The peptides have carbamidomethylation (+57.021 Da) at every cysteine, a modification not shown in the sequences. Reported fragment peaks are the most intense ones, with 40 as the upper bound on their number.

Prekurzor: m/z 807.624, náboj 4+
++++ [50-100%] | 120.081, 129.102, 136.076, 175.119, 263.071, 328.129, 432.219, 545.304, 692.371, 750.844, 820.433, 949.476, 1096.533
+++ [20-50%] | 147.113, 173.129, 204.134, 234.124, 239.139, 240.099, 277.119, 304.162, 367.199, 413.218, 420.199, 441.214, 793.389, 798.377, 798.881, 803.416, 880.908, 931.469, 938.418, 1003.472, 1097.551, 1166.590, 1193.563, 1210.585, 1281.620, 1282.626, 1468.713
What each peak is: y1 +R (175.12), y2 +E (304.16), y3 +Q (432.22), y4 +L (545.30), y5 +F (692.37), y6 +Q (820.43), y7 +E (949.48), y8 +F (1096.53), y9 +N (1210.59), y10 +A (1281.62), b8 (1003.47), b13 2+ (750.84), b15 2+ +IM[+15.9949] (880.91), b16 2+ +D (938.42), y7-H2O (931.47), y9-NH3 (1193.56), b14-H2O 2+ (798.38), M[+15.9949]D internal (263.07), FE internal (277.12), F immonium (120.08), b14-H2O 2+ 13C (798.88), y10 13C (1282.63)
Possible identities:
- KFTLDCTHPVEDGIM[+15.9949]DAANFEQFLQER, probability 99%
Modifications: oxidation on M15
Chemical formula: C140H211N37O47S2
Theoretical neutral mass: 3226.4699 Da
Bonds covered: 14 of 26
Protein match: Large ribosomal subunit protein eL22 (RPL22, P35268)
Precursor neutral mass: 3226.467 Da
Order not fixed by the main ion series: K1-H8, P9-G13, I14-M15

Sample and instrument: The biological material was derived from Homo sapiens. The fragmentation method was HCD.